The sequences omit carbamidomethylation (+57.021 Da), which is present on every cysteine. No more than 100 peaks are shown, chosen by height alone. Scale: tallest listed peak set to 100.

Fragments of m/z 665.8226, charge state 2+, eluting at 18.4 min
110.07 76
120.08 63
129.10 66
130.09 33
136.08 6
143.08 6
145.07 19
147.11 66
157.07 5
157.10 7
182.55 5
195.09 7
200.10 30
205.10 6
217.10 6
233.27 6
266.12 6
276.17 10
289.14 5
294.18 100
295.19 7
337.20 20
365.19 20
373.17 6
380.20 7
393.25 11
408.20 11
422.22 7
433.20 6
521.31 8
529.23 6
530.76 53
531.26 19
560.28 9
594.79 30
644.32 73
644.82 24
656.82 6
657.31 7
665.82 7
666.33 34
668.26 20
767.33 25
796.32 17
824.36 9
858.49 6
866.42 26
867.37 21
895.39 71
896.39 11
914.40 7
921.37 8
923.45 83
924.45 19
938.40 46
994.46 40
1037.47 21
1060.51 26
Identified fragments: 147.11 y1 +K; 294.18 y2 +F; 393.25 y3 +V; 521.31 y5 +GA; 866.42 y8 +SEE; 923.45 y9 +G; 1060.51 y10 +H; 530.76 y10^2; 594.79 y12^2 +GA; 143.08 b1 +(carb)-V; 200.10 b2 +G; 408.20 b4 +AH; 867.37 b9; 938.40 b10 +A; 1037.47 b11 +V; 129.10 y1-H2O; 130.09 y1-NH3; 276.17 y2-H2O; 380.20 a4; 656.82 prec-H2O^2; 657.31 prec-NH3^2; 665.82 prec^2; 195.09 int HG; 266.12 int GAH; 110.07 H immonium; 120.08 F immonium; 295.19 y2+i; 531.26 y10^2+i; 924.45 y9+i
What it could be:
1) (carb)-VGAHGSEEGAVFK (prob. 0.85)
Share of listed intensity explained: 64%
Bonds covered: 10 of 12
Protein match: Cytoskeleton-associated protein 4 (Ckap4, Q8BMK4)

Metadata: The sample was prepared from Mus musculus. Peptides were produced with trypsin as the protease. MS/MS fragmentation: HCD.